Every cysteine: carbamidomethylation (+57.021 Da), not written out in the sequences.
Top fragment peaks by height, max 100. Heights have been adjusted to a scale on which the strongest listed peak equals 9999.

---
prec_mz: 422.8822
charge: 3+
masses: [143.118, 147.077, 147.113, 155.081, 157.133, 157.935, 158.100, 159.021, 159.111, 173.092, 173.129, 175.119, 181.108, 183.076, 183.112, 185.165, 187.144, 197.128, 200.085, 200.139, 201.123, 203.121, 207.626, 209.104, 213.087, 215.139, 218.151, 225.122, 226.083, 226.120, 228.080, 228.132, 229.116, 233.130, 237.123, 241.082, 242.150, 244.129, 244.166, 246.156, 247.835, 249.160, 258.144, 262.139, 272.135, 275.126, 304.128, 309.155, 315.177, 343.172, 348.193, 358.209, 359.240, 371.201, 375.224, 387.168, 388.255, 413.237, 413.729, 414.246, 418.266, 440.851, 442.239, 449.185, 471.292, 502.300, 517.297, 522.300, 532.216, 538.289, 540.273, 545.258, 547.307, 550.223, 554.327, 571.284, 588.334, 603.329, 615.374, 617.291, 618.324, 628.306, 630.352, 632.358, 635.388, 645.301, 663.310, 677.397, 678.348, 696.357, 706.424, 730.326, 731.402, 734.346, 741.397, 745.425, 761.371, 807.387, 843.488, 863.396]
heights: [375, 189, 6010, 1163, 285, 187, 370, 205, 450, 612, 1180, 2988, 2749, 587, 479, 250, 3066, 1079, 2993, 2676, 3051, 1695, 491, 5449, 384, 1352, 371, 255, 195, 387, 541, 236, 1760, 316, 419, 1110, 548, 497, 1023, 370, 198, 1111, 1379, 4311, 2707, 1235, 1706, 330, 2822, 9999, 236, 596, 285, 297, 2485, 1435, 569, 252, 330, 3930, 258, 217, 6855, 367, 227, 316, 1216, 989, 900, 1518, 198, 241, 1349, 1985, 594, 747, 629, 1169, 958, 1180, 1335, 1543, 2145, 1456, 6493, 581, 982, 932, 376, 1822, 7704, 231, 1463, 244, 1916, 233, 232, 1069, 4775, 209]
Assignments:
  147.113 y1 +K
  262.139 y2 +D
  375.224 y3 +I
  538.289 y4 +Y
  696.357 y6 +GT
  272.135 b2 +RD
  343.172 b3 +A
  442.239 b4 +V
  571.284 b5 +E
  628.306 b6 +G
  244.129 y2-18
  678.348 y6-18
  807.387 y7-18
  315.177 a3
  414.246 a4
Sequence: RDAVEGTYIDK, probability 0.99
Mass error: -0.3 ppm; Matched intensity: 33%; From protein: Small ribosomal subunit protein uS17 (rps-11, Q20206); Protein positions: 45-55; Species: Caenorhabditis elegans; Specificity: one end was not made by the enzyme

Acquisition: The analysed material came from Caenorhabditis elegans. Conditions of this sample: material: whole worm lysate, RNA bait pulldown; time: gravid adult; medium: NGM plates with E. coli HB101. The enzyme used for digestion was trypsin. Source instrument: Q Exactive. Multiply charged fragments may be listed at their singly charged m/z, since the data were charge-deconvoluted.